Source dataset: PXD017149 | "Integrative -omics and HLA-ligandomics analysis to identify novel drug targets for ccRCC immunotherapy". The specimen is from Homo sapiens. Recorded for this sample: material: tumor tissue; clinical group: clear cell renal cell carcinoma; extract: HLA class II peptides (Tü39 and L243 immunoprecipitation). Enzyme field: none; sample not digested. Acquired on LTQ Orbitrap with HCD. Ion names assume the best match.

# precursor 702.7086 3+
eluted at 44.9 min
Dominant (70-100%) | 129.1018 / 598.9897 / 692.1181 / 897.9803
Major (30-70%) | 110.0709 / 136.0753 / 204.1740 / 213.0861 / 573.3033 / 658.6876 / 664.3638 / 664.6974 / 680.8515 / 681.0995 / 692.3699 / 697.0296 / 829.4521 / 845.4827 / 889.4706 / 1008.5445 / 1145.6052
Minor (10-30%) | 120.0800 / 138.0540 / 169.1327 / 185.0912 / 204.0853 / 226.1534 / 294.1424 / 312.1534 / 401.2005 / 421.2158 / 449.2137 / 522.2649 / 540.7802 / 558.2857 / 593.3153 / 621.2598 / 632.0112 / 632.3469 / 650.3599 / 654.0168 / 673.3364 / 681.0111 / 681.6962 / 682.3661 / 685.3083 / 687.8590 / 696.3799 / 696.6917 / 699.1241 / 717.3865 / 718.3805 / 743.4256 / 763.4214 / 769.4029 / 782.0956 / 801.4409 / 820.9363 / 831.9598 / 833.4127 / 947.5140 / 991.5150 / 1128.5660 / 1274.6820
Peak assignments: 110.0709 imm H | 136.0753 imm Y | 185.0912 a2+ | 213.0861 b2+ | 294.1424 b3-H2O+ | 312.1534 b3+ | 421.2158 a4+ | 449.2137 b4+ | 540.7802 b10-H2O++ | 573.3033 y9++ | 598.9897 y15+++ | 621.2598 b6+ | 632.0112 y16+++ | 632.3469 y16+++ 13C | 664.3638 y17+++ | 664.6974 y17+++ 13C | 697.0296 p-NH3+++ | 717.3865 y6+ | 743.4256 y12++ | 820.9363 y14-NH3++ | 829.4521 y14++ | 833.4127 b8+ | 845.4827 y7+ | 889.4706 y15-NH3++ | 897.9803 y15++ | 947.5140 y16++ | 991.5150 y8-NH3+ | 1008.5445 y8+ | 1128.5660 y9-NH3+ | 1145.6052 y9+
Best candidate: DPVHGDVIKHYKIRSLDN (firm, 99%)
PTMs: none | Precursor mass error: +1.0 ppm | Explained intensity: 57% | From protein: Tyrosine-protein kinase Lyn (LYN, P07948) | Residues: 173-190 | Species: Homo sapiens | Neutral mass: 2105.104 Da | Residues whose order the peaks leave open: G5-D6, V7-I8, I13-N18